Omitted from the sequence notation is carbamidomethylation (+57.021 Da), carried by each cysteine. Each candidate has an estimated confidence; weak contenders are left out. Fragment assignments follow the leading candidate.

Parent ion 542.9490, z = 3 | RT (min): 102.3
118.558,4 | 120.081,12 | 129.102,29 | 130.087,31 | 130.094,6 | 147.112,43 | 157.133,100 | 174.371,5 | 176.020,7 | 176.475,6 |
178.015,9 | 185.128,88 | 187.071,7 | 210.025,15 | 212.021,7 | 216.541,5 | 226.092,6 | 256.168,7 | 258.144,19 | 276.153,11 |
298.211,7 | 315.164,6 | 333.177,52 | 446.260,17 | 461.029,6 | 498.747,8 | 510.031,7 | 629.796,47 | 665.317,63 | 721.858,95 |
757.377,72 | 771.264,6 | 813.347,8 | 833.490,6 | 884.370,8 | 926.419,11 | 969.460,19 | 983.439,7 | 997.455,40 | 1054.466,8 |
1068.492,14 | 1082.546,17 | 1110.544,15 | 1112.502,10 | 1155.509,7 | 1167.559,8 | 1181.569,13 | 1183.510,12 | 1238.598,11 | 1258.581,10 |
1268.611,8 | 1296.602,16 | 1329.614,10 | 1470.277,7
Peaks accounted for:
147.11	y(1) +K
276.15	y(2) +E
333.18	y(3) +G
446.26	y(4) +I
498.75	y(8)(2+)
1258.58	y(10) +FD
629.80	y(10)(2+)
1329.61	y(11) +A
665.32	y(11)(2+)
721.86	y(12)(2+) +L
757.38	y(13)(2+) +A
185.13	b(2) +IA
298.21	b(3) +L
1110.54	b(9)
1181.57	b(10) +A
129.10	y(1)-18
130.09	y(1)-17
258.14	y(2)-18
315.16	y(3)-18
157.13	a(2)
1082.55	a(9)
187.07	internal GE
120.08	F immonium
Leading candidate: IALAFDRYCAIGEK
Estimated confidence: confident
PTMs: only the fixed ones
Elemental formula: C73H115N19O21S
Calculated mass: 1625.8236 Da
Precursor error: +1.0 ppm
Intensity explained: 72%
Bond coverage: 10 of 13
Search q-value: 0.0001
Observed mass: 1625.825 Da
Order taken from the database: F5-D6, R7-C9

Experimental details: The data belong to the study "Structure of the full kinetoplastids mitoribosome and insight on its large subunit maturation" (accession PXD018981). The study's record names Leishmania tarentolae and Trypanosoma cruzi cruzi. The peptides come from proteins digested with trypsin. Acquisition was done on Q Exactive.